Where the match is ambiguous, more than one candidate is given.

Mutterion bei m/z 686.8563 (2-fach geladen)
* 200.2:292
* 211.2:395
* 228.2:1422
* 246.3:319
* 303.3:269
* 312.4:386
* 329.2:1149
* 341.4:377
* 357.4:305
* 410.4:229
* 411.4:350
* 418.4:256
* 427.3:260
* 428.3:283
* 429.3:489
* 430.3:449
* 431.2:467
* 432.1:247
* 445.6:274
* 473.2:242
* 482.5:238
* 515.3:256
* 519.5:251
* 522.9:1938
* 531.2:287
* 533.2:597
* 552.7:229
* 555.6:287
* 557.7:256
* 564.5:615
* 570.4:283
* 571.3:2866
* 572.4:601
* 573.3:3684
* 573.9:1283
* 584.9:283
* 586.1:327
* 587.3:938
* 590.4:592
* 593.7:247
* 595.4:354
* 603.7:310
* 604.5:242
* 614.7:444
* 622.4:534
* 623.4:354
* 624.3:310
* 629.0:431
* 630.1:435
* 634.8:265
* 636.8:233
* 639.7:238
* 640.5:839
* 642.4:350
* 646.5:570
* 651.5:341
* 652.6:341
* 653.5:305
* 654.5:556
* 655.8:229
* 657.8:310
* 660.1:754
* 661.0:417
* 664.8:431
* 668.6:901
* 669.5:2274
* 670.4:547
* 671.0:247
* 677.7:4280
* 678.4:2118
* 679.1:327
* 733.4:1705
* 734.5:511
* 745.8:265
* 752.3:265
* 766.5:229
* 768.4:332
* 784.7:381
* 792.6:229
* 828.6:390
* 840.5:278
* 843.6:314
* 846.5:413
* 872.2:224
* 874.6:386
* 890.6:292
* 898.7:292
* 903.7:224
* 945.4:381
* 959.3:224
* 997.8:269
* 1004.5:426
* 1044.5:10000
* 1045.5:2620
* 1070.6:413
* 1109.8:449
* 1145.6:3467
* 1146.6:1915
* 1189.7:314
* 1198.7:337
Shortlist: {"NITPTLSIDDQR": "99%"}
PTMs: none
Calculated monoisotopic mass: 1371.6994 Da
Matched intensity: 52%
Bond coverage: 8 of 11
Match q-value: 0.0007
Precursor neutral mass: 1371.698 Da
Annotated peaks:
| m/z | ion |
|---|---|
| 303.3 | y2 |
| 533.2 | y4 |
| 646.5 | y5 |
| 733.4 | y6 |
| 846.5 | y7 |
| 1044.5 | y9 |
| 522.9 | y9++ |
| 1145.6 | y10 |
| 573.3 | y10++ |
| 228.2 | b2 |
| 329.2 | b3 |
| 640.5 | b6 |
| 840.5 | b8 |
| 1070.6 | b10 |
| 1198.7 | b11 |
| 515.3 | y4-H2O |
| 211.2 | b2-NH3 |
| 622.4 | b6-H2O |
| 200.2 | a2 |
| 677.7 | precursor-H2O++ |
| 734.5 | y6 iso1 |
| 1045.5 | y9 iso1 |
| 1146.6 | y10 iso1 |

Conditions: The study covers Bathymodiolus thermophilus and Bathymodiolus azoricus. Experimental condition: material: gill tissue. The digestion used trypsin. Fragment masses are of low resolution, good to about 0.5 m/z.